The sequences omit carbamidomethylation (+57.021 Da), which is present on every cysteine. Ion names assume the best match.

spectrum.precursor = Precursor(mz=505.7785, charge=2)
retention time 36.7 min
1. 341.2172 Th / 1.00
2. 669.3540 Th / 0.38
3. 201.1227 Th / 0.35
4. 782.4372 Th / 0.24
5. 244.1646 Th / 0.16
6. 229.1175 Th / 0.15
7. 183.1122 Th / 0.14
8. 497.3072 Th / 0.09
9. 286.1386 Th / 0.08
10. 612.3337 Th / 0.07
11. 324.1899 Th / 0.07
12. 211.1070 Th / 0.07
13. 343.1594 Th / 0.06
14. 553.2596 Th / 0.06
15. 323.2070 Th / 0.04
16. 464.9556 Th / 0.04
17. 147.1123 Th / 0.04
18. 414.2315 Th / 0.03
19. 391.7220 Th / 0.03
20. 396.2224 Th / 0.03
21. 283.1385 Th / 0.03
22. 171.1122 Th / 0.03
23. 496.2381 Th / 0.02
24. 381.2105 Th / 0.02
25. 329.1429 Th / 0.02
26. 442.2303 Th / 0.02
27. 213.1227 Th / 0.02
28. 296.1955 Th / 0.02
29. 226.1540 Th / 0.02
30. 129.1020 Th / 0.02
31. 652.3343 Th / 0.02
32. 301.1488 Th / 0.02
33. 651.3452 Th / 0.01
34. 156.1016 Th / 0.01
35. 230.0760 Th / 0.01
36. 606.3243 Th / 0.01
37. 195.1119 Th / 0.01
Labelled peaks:
147.1123	y(1)
244.1646	y(2)
341.2172	y(3)
497.3072	y(5)
612.3337	y(6)
669.3540	y(7)
782.4372	y(8)
391.7220	y(8)++
229.1175	b(2)
129.1020	y(1)-H2O
226.1540	y(2)-H2O
323.2070	y(3)-H2O
651.3452	y(7)-H2O
211.1070	b(2)-H2O
324.1899	b(3)-H2O
381.2105	b(4)-H2O
496.2381	b(5)-H2O
553.2596	b(6)-H2O
652.3343	b(7)-H2O
201.1227	a(2)
171.1122	internal LG
195.1119	internal PP
230.0760	internal GDG
286.1386	internal LGD
329.1429	internal GDGV
343.1594	internal LGDG
Rank 1: EVLGDGVPPK
Estimated probability: 0.99
Formula: C45H75N11O15
Calculated mass: 1009.5444 Da
Precursor mass error: -1.9 ppm
Cleavages seen: 7 of 9
Taxon: Homo sapiens
Neutral mass: 1009.542 Da

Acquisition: Sample origin: Homo sapiens. The peptides result from digestion with trypsin. Fragmentation type: HCD.